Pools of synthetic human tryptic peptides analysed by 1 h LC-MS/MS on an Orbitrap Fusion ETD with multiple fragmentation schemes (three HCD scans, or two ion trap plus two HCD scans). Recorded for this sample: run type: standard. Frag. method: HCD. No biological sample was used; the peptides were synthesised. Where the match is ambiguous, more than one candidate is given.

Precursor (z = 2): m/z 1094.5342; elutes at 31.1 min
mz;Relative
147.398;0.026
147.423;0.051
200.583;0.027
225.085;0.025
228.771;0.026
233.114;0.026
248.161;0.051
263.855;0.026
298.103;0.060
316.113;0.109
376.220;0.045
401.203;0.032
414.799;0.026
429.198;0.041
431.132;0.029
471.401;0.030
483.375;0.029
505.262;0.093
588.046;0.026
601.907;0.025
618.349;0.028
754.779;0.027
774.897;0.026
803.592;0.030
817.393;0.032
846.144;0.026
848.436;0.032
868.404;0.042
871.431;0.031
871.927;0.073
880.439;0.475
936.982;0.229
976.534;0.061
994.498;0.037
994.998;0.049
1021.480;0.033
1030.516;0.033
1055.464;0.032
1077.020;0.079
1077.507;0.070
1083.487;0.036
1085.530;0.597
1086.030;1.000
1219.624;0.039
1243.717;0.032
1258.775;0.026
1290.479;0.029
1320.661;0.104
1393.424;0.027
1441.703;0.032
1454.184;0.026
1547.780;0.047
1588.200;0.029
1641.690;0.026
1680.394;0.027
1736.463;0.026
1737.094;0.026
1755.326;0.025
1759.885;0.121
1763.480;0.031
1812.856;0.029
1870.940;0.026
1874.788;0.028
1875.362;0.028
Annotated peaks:
y(2): 248.161
b(3)-H2O: 298.103
b(3): 316.113
y(3): 376.220
a(4): 401.203
b(4): 429.198
y(4): 505.262
y(5): 618.349
y(7): 848.436
b(8): 868.404
y(15)-H2O^2+: 871.431
y(15)-NH3^2+: 871.927
y(15)^2+: 880.439
y(16)^2+: 936.982
y(8): 976.534
y(17)^2+: 994.498
y(17)^2+ M+1: 994.998
b(18)^2+: 1021.480
b(10): 1083.487
precursor-H2O^2+: 1085.530
precursor-NH3^2+: 1086.030
y(10): 1219.624
y(11): 1320.661
b(13): 1441.703
y(13): 1547.780
y(15): 1759.885
b(16): 1812.856
Shortlist:
1) EADLPDNITNEKTEIEQTK, 0.99
PTMs: none
Chemical formula: C91H150N24O38
Theoretical neutral mass: 2187.0543 Da
Precursor error: -0.2 ppm
Explained intensity: 76%
Order taken from the database: E1-A2, P5-D6, N7-I8